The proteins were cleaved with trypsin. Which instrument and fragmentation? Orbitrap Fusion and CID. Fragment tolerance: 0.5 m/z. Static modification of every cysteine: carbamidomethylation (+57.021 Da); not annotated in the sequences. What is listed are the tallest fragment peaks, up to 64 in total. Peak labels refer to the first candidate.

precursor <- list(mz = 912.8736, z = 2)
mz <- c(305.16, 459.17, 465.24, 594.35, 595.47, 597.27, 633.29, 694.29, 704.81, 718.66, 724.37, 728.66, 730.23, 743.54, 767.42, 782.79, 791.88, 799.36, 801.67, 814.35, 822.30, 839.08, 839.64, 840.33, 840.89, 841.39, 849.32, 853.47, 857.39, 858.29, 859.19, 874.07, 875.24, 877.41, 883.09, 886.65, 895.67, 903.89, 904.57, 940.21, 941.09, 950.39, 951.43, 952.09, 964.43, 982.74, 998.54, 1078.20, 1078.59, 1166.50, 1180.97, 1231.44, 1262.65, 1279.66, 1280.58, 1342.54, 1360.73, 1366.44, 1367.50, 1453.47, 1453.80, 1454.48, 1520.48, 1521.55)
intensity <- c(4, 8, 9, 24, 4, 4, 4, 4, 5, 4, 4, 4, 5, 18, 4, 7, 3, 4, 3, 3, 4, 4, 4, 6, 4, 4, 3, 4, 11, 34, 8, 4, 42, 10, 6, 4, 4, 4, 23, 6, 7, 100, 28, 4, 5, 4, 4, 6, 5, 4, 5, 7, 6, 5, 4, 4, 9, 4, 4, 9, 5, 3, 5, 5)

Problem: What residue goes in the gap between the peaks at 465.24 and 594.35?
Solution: A residue mass of 129.04, that of glutamate (E), matches the observed gap of 129.11.

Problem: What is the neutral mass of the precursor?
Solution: Neutral mass = 2 × (m/z − 1.00728) = 1823.733 Da.

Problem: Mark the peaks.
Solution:
305.16  y3
465.24  y4
594.35  y5
853.47  y7
950.39  y8
1078.59  y9
1279.66  y11
1366.44  y12
1453.47  y13
459.17  b4
875.24  b8
1231.44  b11
1360.73  b12
1520.48  b13
1262.65  y11-NH3
730.23  b7-NH3
857.39  b8-H2O
858.29  b8-NH3
1342.54  b12-H2O
903.89  p-H2O++
595.47  y5 M+1
859.19  b8-NH3 M+1
951.43  y8 M+1
1280.58  y11 M+1
1367.50  y12 M+1
1521.55  b13 M+1

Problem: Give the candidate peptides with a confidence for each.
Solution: NEQSSNSQPCVECTGK
Reliability: very strong

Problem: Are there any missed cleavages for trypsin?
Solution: None were missed.